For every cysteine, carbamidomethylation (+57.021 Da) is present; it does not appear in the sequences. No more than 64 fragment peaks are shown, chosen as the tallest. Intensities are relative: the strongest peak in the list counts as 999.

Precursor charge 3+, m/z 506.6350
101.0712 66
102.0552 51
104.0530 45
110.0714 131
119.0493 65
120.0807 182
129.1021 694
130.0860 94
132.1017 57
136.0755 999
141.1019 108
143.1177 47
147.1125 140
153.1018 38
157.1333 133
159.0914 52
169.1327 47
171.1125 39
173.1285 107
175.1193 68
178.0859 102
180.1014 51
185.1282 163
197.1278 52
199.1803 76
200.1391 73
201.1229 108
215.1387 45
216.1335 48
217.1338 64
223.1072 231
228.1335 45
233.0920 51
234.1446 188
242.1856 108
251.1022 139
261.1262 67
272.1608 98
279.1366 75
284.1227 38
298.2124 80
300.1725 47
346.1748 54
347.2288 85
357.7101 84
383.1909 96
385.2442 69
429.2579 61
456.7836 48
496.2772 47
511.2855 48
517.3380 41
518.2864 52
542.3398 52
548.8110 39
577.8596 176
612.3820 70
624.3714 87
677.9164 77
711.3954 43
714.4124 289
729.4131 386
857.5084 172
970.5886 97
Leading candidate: YSIAIIKPDAVISK (0.99)
Formula: C71H120N16O20
Precursor error: -2.2 ppm
Intensity explained: 69%
Source protein: Thioredoxin domain-containing protein 3 (NME8, Q8N427)
Stretches of unproven order: P8-D9, A10-V11
Matched peaks: 129.1021 (y1-H2O); 130.0860 (y1-NH3); 136.0755 (immonium Y); 143.1177 (AV-CO internal); 147.1125 (y1); 157.1333 (IA-CO internal); 171.1125 (AV internal); 173.1285 (SI-CO internal); 185.1282 (IA internal); 201.1229 (SI internal); 215.1387 (y4-NH3++); 216.1335 (y2-H2O); 223.1072 (a2); 233.0920 (b2-H2O); 234.1446 (y2); 242.1856 (IK internal); 251.1022 (b2); 272.1608 (SIA internal); 284.1227 (PDA internal); 298.2124 (IAI internal); 346.1748 (b3-H2O); 347.2288 (y3); 383.1909 (PDAV internal); 385.2442 (SIAI internal); 429.2579 (y8++); 496.2772 (PDAVI internal); 517.3380 (y5); 542.3398 (y10++); 577.8596 (y11++); 677.9164 (y13++); 711.3954 (y7-H2O); 729.4131 (y7); 857.5084 (y8); 970.5886 (y9)

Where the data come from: The sample comes from Homo sapiens. Experimental condition: material: ejaculated spermatozoa. The fragmentation method was HCD.